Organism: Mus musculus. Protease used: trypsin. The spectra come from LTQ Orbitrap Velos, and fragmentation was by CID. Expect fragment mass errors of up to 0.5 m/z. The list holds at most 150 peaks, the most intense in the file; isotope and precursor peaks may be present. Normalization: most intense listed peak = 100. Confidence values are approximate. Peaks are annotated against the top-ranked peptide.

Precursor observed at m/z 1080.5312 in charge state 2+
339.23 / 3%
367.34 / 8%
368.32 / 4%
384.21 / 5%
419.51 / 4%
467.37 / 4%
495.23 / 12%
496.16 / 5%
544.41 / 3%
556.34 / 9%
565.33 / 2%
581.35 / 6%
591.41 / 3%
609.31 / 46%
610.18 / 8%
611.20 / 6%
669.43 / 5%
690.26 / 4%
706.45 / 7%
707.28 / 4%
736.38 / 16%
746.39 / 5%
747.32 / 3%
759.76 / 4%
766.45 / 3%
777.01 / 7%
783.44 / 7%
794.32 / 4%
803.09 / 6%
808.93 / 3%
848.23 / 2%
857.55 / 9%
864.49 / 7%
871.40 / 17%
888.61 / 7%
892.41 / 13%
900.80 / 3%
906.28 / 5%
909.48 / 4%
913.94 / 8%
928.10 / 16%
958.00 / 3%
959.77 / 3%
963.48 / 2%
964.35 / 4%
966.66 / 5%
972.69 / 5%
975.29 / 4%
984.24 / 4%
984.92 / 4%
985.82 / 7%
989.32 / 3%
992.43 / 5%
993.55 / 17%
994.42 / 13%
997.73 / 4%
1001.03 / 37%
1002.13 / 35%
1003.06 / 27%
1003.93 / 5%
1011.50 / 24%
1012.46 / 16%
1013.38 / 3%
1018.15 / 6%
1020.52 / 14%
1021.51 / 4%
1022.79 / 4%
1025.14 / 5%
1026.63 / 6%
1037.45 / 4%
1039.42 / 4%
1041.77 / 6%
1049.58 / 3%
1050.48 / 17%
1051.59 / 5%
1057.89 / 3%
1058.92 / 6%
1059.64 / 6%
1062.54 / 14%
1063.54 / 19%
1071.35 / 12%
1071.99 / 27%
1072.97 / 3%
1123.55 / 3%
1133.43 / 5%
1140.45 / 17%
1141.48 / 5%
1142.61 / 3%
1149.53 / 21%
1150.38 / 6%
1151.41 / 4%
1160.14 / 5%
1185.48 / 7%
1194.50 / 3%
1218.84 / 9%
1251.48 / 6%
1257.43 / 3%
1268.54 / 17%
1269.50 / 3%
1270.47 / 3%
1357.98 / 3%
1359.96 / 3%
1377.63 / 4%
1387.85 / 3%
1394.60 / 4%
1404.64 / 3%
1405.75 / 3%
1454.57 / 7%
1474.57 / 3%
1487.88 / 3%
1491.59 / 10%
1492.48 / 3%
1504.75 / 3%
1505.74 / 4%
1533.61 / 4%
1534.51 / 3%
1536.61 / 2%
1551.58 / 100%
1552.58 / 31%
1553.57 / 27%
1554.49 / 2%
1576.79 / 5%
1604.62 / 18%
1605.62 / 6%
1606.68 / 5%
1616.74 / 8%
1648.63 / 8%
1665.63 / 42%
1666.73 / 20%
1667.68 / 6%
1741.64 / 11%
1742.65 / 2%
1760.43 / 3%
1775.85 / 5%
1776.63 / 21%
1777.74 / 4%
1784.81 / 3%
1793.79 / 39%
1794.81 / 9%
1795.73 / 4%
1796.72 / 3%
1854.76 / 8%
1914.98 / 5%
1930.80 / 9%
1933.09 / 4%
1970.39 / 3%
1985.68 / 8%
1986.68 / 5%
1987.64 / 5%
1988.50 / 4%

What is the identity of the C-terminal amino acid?
The residue is arginine (R).

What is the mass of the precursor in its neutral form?
Multiplying (m/z − 1.00728) by 2 gives a neutral mass of 2159.048 Da.

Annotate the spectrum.
a1: 339.23
b1: 367.34
b2: 495.23
b2 M+1: 496.16
y4: 556.34
a3: 581.35
b3: 609.31
b3 M+1: 610.18
y5: 669.43
b4: 706.45
b4 M+1: 707.28
y6-NH3: 766.45
y6: 783.44
a5: 864.49
b11^2+: 871.40
b5: 892.41
b12^2+: 928.10
a6: 992.43
b13^2+: 993.55
y7: 1011.50
y7 M+1: 1012.46
b6: 1020.52
b6 M+1: 1021.51
parent-H2O^2+: 1071.35
y8-NH3: 1123.55
y8: 1140.45
y8 M+1: 1141.48
b7: 1149.53
b7 M+1: 1150.38
y9-NH3: 1251.48
y9: 1268.54
y9 M+1: 1269.50
b8: 1377.63
y10: 1454.57
b9-NH3: 1474.57
b9: 1491.59
b9 M+1: 1492.48
y11-H2O: 1533.61
y11-H2O M+1: 1534.51
y11: 1551.58
y11 M+1: 1552.58
b10: 1604.62
b10 M+1: 1605.62
y12-NH3: 1648.63
y12: 1665.63
y12 M+1: 1666.73
b11: 1741.64
b11 M+1: 1742.65
y13-H2O: 1775.85
y13: 1793.79
y13 M+1: 1794.81
b12: 1854.76

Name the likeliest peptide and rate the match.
{"(tmt)-HQNPWQEC(nem)NLHLMR": "99%"}

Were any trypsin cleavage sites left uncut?
Missed cleavages: none.

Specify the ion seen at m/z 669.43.
m/z 669.43: y5, the last 5 residues (LHLMR), charge 1+.